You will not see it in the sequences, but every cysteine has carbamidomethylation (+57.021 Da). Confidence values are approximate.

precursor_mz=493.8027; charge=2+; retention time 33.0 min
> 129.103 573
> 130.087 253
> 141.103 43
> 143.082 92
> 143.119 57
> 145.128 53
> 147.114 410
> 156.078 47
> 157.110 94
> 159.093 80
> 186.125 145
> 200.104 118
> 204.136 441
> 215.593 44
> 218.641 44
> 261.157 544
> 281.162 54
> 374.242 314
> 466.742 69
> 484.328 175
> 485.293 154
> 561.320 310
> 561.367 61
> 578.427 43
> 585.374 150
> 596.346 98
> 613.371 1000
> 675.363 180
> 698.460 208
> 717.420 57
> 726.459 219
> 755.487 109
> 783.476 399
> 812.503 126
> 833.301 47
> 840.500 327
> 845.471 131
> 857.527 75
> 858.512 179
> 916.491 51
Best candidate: RITLELGGK, probability 0.99
Molecular formula: C43H79N13O13
Calculated monoisotopic mass: 985.5920 Da
Precursor mass error: -1.2 ppm
Matched intensity: 75%
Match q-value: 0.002
Protein's organism: Trichoplusia ni
Neutral mass: 985.591 Da
Fragment annotation: 129.103 [y1-H2O] | 130.087 [y1-NH3] | 147.114 [y1] | 186.125 [y2-H2O] | 204.136 [y2] | 261.157 [y3] | 374.242 [y4] | 484.328 [b4] | 485.293 [precursor-NH3²⁺] | 585.374 [a5] | 596.346 [b5-NH3] | 613.371 [b5] | 698.460 [a6] | 717.420 [y7] | 726.459 [b6] | 755.487 [a7] | 783.476 [b7] | 812.503 [a8] | 840.500 [b8]

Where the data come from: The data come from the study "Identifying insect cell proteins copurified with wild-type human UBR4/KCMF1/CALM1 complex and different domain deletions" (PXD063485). The sample originates from Trichoplusia ni. The sample: strain: High Five cells; material: purified recombinant human UBR4/KCMF1/CALM1 complex with copurified insect proteins; extract: HisTrap affinity and size-exclusion purification. The protein sample was treated with trypsin for digestion. Instrument and fragmentation method: Orbitrap Exploris 480, HCD.